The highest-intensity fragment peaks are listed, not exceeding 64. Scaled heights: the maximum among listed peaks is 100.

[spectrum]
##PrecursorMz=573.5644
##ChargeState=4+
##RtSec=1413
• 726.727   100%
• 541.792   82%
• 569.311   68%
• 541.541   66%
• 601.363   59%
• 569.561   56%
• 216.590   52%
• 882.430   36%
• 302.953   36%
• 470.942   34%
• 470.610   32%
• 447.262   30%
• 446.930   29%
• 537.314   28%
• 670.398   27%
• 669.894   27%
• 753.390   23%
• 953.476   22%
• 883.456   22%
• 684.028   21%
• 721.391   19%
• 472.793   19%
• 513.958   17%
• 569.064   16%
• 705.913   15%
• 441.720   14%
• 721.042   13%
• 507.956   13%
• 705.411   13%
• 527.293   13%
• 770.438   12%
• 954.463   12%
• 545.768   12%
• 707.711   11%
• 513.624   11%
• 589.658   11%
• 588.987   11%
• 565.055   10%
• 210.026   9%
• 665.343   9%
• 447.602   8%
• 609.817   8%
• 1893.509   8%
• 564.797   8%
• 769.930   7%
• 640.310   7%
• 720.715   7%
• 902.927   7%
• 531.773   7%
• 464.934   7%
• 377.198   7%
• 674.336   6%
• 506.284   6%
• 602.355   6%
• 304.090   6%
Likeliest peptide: IGAREPEEAHKEKPYRRPK
Estimated confidence: confident, 99%
Close rivals: none found
Elemental formula: C100H163N33O29
Calculated monoisotopic mass: 2290.2294 Da
Error: -0.4 ppm
Bond coverage: 10 of 18
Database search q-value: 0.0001
Source protein: Polynucleotide 5'-hydroxyl-kinase NOL9 (NOL9, Q5SY16)
Residues: 678-696
Organism: Homo sapiens
Residues the ladder does not order: R4-E5, P6-E7, K13-K19
Annotated peaks:
- 726.727: y18+++
- 569.311: precursor-NH3++++
- 601.363: y9++
- 569.561: precursor-NH3++++ iso1
- 882.430: b8
- 470.942: y11+++ iso1
- 470.610: y11+++
- 447.262: y10+++ iso1
- 446.930: y10+++
- 537.314: y8++
- 670.398: y10++ iso1
- 669.894: y10++
- 753.390: b7
- 953.476: b9
- 684.028: y16+++
- 472.793: y7++
- 513.958: y12+++ iso1
- 569.064: precursor-H2O++++
- 705.913: y11++ iso1
- 441.720: b8++
- 705.411: y11++
- 527.293: b5
- 770.438: y12++ iso1
- 545.768: b10++
- 707.711: y17+++
- 513.624: y12+++
- 588.987: y14+++
- 609.817: b11++
- 769.930: y12++
- 377.198: b7++
- 674.336: b12++

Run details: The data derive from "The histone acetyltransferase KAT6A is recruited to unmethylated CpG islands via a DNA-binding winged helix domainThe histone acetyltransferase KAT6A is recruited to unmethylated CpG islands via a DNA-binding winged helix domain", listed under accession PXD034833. The sample derives from Homo sapiens. The sample: strain: HEK293; material: cells; extract: FLAG immunoprecipitation. The digest was prepared with trypsin. Acquisition details: instrument Q Exactive HF, fragmentation HCD.